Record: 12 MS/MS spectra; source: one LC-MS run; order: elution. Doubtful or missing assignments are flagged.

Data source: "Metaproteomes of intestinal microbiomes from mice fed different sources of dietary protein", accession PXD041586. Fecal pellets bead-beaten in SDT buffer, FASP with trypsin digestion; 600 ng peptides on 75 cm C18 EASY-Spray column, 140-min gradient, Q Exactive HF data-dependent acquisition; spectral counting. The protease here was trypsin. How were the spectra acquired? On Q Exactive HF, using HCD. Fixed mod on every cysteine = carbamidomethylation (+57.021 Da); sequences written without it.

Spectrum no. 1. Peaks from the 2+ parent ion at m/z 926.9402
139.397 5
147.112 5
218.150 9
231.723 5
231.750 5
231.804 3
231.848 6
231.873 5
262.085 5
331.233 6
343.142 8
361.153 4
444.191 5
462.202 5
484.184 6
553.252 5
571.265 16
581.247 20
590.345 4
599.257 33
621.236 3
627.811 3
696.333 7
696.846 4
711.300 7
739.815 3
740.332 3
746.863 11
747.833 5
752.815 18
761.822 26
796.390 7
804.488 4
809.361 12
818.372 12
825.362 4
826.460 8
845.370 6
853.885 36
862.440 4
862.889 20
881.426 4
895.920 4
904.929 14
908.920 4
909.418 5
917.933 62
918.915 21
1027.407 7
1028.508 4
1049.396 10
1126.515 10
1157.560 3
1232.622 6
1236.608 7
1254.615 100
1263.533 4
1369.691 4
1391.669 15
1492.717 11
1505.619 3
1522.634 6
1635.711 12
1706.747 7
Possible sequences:
- CTVTHPESDTLTGTIAK with a sodium ion in place of a proton (+21.982 Da); the site is not settled [90%]
Peak labels: y12+ = 1254.615 | prec-H2O++ = 917.933 | b16++ = 853.885 | b5+ = 599.257 | b14++ = 761.822 | b5-H2O+ = 581.247 | b14-H2O++ = 752.815 | a5+ = 571.265 | y13+ = 1391.669 | b15-H2O++ = 809.361 | b15++ = 818.372 | b15+ = 1635.711 | y14++ = 746.863 | y14+ = 1492.717 | b9+ = 1049.396 | y2+ = 218.150 | b3-H2O+ = 343.142 | y12-H2O+ = 1236.608 | y13++ = 696.333 | b16+ = 1706.747 | b13++ = 711.300 | y15++ = 796.390 | b14+ = 1522.634 | y3+ = 331.233 | b4-H2O+ = 444.191 | b2+ = 262.085 | b4+ = 462.202 | y1+ = 147.112 | y8+ = 804.488 | b3+ = 361.153 | y10+ = 1028.508 | y6+ = 590.345 | b11+ = 1263.533 | b7+ = 825.362 | y11+ = 1157.560 | y12++ = 627.811

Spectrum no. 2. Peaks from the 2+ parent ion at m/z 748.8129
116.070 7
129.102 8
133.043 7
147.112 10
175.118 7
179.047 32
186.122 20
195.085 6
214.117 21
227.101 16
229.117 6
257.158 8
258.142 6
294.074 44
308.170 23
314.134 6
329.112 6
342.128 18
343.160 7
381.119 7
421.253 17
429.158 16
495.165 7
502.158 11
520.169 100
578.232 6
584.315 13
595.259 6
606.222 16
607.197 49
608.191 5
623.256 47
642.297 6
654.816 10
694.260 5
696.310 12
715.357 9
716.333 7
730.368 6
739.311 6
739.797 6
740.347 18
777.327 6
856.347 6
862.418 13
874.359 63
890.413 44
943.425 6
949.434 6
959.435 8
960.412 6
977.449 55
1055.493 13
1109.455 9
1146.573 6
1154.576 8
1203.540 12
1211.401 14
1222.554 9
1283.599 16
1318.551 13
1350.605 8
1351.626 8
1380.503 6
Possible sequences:
- KNCGYPGISPEDC [99%]
Molecular formula: C61H93N17O23S2
Matched intensity: 64%
Peak labels: y4+ = 520.169 | y8+ = 874.359 | b9+ = 977.449 | y5+ = 607.197 | b5+ = 623.256 | b8+ = 890.413 | y2+ = 294.074 | y1+ = 179.047 | int(PED) = 342.128 | b5-NH3+ = 606.222 | int(SPED) = 429.158 | int(PE) = 227.101 | b12+ = 1318.551 | a8+ = 862.418 | b11+ = 1203.540 | y4-H2O+ = 502.158 | b9-H2O+ = 959.435 | int(NCGY) = 495.165 | int(CGY) = 381.119 | imm C(cam) = 133.043 | prec-H2O++ = 739.797 | int(SPE) = 314.134 | b7+ = 777.327 | a5+ = 595.259 | y8-H2O+ = 856.347 | int(GIS) = 258.142 | b9-NH3+ = 960.412

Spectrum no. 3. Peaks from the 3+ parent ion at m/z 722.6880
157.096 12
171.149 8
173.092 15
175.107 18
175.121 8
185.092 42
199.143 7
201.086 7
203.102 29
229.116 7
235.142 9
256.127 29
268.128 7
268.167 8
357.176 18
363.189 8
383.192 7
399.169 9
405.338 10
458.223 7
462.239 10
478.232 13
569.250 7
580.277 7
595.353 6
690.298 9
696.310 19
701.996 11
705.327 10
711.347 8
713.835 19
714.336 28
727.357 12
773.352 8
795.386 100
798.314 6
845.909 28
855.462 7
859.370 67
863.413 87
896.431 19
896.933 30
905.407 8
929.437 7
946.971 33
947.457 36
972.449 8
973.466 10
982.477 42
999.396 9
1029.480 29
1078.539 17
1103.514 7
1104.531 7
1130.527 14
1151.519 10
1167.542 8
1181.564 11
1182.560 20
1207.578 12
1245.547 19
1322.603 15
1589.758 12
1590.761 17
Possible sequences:
- TTATTTPAVDESKPWNQYR [99%]
Molecular formula: C94H144N26O33
Matched intensity: 53%
Peak labels: y13++ = 795.386 | y6+ = 863.413 | y17++ = 982.477 | b2-H2O+ = 185.092 | y15++ iso1 = 896.933 | b3-H2O+ = 256.127 | b2+ = 203.102 | y14++ = 845.909 | y15++ = 896.431 | b4-H2O+ = 357.176 | a2+ = 175.107 | y13+ iso1 = 1590.761 | y8+ = 1078.539 | y10+ = 1322.603 | int(TA) = 173.092 | b8-H2O+ = 727.357 | y9+ = 1207.578 | y13+ = 1589.758 | y17-H2O++ = 973.466 | int(PAV) = 268.167 | y1+ = 175.121 | y11++ = 711.347 | b5-H2O+ = 458.223 | int(PAVD) = 383.192 | y4+ = 580.277

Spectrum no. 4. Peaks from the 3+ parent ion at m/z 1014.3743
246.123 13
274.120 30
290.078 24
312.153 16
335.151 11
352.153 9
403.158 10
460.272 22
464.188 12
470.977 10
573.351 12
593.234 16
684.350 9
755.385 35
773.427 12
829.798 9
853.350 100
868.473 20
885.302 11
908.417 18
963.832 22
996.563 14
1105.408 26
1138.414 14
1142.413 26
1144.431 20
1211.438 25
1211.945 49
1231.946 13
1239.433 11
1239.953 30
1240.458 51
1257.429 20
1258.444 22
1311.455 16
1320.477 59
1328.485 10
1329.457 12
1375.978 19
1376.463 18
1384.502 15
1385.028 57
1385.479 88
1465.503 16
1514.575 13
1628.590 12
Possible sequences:
- LCECGPDGQVTCQEGADCEPYEECR, carrying a sodium ion in place of a proton (+21.982 Da) at an undetermined site [90%]
Peak labels: y6+ = 853.350 | y11+ = 1385.479 | y21++ iso1 = 1240.458 | y20++ iso1 = 1211.945 | b2+ = 274.120 | y21++ = 1239.953 | y8+ = 1142.413 | y20++ = 1211.438 | y9+ = 1257.429 | y23-NH3++ = 1375.978 | y10-NH3+ = 1311.455 | y4+ = 593.234 | y23++ = 1384.502 | b10+ = 1138.414 | a2+ = 246.123 | y12+ = 1514.575 | y3+ = 464.188 | y2+ = 335.151 | y9-H2O+ = 1239.433 | y10+ = 1328.485 | b3+ = 403.158

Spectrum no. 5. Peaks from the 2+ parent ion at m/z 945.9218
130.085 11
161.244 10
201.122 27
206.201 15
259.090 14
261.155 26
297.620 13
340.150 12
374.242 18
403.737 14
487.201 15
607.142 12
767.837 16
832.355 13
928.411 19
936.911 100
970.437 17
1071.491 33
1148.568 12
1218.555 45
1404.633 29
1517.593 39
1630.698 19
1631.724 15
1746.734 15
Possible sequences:
- EVEEWFTTQSEELNK plus a sodium ion in place of a proton (+21.982 Da), site not determined [40%]
Peak labels: prec-H2O++ = 936.911 | y10+ = 1218.555 | b12+ = 1517.593 | y9+ = 1071.491 | y11+ = 1404.633 | a2+ = 201.122 | y2+ = 261.155 | b13+ = 1630.698 | y3+ = 374.242 | y8+ = 970.437 | b4+ = 487.201 | int(EE) = 259.090 | b3-H2O+ = 340.150 | y1-NH3+ = 130.085

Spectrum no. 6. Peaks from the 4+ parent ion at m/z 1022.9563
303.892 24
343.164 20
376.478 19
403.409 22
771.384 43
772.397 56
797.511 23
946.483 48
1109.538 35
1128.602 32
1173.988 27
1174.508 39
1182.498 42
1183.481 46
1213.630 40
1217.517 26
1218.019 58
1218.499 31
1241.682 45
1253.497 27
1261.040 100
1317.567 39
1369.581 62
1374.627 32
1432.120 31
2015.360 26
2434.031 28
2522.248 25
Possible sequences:
- ASPTSDFASPTYDLISSGCCQDETCKVYPLFGHYGR as its M+2 isotope [60%]
Peak labels: y21++ = 1261.040 | y20++ iso1 = 1218.019 | y8+ = 946.483 | y22++ = 1317.567 | y9+ = 1109.538 | y20+ = 2434.031 | y19++ = 1173.988 | y20++ = 1217.517

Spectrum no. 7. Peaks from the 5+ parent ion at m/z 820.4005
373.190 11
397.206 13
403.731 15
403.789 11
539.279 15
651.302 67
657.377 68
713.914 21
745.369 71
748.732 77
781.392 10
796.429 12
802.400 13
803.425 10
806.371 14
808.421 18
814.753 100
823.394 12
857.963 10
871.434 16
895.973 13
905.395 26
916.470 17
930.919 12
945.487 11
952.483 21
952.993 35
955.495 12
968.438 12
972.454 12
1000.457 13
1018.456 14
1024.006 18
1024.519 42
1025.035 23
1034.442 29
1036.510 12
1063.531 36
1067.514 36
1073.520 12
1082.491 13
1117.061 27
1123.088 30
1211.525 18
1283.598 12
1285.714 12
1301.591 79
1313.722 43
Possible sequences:
- SGKDITTVNFPPALASGGGYTMSSQ[Deamidated]LTLPAVECPEGESVK as its M+1 isotope [40%]
- SGKDITTVNFPPALASGGGYTMSSQLTLPAVECPEGESVK as its M+2 isotope [15%]
The 1 Da shift has two readings: isotope or deamidation.
Peak labels for the leading candidate: y12+ = 1301.591 | y7+ = 745.369 | y12++ = 651.302 | b10+ = 1063.531 | y9+ = 1034.442 | y8+ = 905.395 | b9+ = 916.470 | int(PAVE) = 397.206 | y20++ = 1082.491 | y12-H2O+ = 1283.598 | y7++ = 373.190

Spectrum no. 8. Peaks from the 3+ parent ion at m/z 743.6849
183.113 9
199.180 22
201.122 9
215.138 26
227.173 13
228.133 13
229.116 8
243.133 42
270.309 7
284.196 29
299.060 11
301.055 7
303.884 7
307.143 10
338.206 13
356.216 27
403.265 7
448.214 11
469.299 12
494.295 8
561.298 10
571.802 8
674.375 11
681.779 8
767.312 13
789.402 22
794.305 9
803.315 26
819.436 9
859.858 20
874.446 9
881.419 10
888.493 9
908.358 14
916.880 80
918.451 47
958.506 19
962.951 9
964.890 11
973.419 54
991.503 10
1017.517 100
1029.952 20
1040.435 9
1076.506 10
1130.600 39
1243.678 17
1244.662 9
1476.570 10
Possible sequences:
- GLIINLEDGEICLNSMQCK with a sodium ion in place of a proton (+21.982 Da); the site is not settled [90%]
Peak labels: y15++ = 916.880 | y16++ = 973.419 | b3+ = 284.196 | y13++ = 803.315 | y17++ = 1029.952 | y14++ = 859.858 | y15-NH3++ = 908.358 | y6+ = 767.312 | b10+ = 1076.506 | y2+ = 307.143 | y12+ = 1476.570 | y13-H2O++ = 794.305 | y8+ = 1040.435 | b5-NH3+ = 494.295

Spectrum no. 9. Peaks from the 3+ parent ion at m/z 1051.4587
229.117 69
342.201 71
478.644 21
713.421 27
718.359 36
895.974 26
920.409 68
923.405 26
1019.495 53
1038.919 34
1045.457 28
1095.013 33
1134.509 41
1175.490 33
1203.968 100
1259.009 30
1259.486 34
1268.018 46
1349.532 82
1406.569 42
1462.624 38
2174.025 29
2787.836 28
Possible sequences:
- VEILYQGSWGTVCDDSWDVSDANVVCR + a sodium ion in place of a proton (+21.982 Da) (site open) [40%]
Peak labels: y21++ = 1203.968 | y23++ = 1349.532 | b3+ = 342.201 | b2+ = 229.117 | y8+ = 920.409 | y9+ = 1019.495 | y22++ = 1268.018 | y10+ = 1134.509 | y25++ = 1462.624 | y6+ = 718.359 | y18++ = 1038.919 | y22-NH3++ = 1259.486 | y20++ = 1175.490 | y22-H2O++ = 1259.009 | prec-H2O+++ = 1045.457

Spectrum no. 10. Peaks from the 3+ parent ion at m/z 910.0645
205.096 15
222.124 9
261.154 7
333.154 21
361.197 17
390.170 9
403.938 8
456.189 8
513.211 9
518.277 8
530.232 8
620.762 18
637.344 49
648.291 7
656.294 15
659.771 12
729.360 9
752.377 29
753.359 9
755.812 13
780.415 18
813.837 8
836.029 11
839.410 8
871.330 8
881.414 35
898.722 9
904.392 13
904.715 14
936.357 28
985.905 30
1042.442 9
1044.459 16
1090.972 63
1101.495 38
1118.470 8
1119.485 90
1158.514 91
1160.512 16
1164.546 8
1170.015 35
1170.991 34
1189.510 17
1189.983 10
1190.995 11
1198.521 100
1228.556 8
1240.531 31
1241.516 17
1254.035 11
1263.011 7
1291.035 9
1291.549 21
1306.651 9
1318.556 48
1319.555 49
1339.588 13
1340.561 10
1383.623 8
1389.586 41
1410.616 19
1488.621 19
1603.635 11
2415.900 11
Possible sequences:
- FGQGTGPIVMDDVACGGYEDYLWR + a sodium ion in place of a proton (+21.982 Da) (site open) [90%]
Peak labels: y21++ = 1198.521 | y9+ = 1158.514 | y19++ = 1119.485 | y18++ = 1090.972 | y10+ iso1 = 1319.555 | y4+ = 637.344 | y10+ = 1318.556 | y11+ = 1389.586 | y8+ = 1101.495 | y20++ = 1170.015 | y6+ = 881.414 | b12+ = 1240.531 | y16++ = 985.905 | y5+ = 752.377 | y15++ = 936.357 | b3+ = 333.154 | b14+ = 1410.616 | y2+ = 361.197 | y21-H2O++ = 1189.510 | y7+ = 1044.459 | b2+ = 205.096 | prec-NH3+++ = 904.392 | b13+ = 1339.588 | y10++ = 659.771 | y22-NH3++ = 1254.035 | y21-NH3++ = 1189.983 | y23++ = 1291.035 | y17++ = 1042.442 | b4+ = 390.170 | b6-H2O+ = 530.232

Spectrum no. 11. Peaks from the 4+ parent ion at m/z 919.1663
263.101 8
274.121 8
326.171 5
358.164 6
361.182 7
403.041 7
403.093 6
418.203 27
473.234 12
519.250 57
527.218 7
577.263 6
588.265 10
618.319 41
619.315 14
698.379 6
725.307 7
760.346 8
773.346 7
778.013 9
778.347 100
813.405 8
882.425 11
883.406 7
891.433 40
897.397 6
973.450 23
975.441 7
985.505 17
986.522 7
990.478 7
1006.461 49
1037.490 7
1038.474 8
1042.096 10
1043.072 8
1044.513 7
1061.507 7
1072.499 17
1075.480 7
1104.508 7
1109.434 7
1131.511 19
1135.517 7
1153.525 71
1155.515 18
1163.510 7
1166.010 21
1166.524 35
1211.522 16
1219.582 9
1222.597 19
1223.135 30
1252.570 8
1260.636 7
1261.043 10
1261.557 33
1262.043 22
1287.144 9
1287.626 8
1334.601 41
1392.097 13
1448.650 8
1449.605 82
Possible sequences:
- STGPFSACHEFLDPKPFLDDCVFDLCVTGGER [90%]
Molecular formula: C161H237N41O52S3
Matched intensity: 54%
Peak labels: y7+ = 778.347 | b13+ = 1449.605 | y10+ = 1153.525 | y5+ = 519.250 | y9+ = 1006.461 | y6+ = 618.319 | y8+ = 891.433 | y4+ = 418.203 | b20++ = 1131.511 | b21++ = 1211.522 | b24++ = 1392.097 | int(PFLDD) = 588.265 | b22++ = 1261.043 | b25++ = 1448.650 | int(LC) = 274.121 | y7-H2O+ = 760.346 | int(FD) = 263.101 | y3+ = 361.182 | y19-NH3++ = 1104.508 | y10-H2O+ = 1135.517 | b13++ = 725.307 | b6+ = 577.263 | int(LDP) = 326.171

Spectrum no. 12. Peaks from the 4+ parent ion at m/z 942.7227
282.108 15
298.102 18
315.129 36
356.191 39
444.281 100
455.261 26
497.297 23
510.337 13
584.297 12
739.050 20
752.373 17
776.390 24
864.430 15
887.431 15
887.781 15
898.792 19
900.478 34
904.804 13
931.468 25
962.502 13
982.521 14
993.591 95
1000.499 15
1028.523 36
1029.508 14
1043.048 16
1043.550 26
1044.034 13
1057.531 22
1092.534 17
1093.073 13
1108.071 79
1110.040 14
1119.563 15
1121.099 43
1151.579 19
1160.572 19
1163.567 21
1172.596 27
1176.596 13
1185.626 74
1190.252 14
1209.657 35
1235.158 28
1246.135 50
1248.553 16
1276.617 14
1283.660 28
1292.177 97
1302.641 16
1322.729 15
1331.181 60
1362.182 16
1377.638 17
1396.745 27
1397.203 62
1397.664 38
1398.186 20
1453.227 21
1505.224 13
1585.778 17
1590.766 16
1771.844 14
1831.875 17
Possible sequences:
- AQDPSVTYLMGLFEPVDTKFDIQRDPLMDPSLK as its M+1 isotope [90%]
Molecular formula: C169H264N40O53S2
Matched intensity: 29%
Peak labels: y4+ = 444.281 | y19++ = 1108.071 | y23++ = 1331.181 | y21++ = 1246.135 | b3+ = 315.129 | y8+ = 900.478 | y20++ = 1172.596 | y24+++ = 931.468 | y25++ = 1453.227 | y19+++ = 739.050 | y30+++ = 1151.579 | b3-NH3+ = 298.102 | y23+++ = 887.781 | b12+ = 1276.617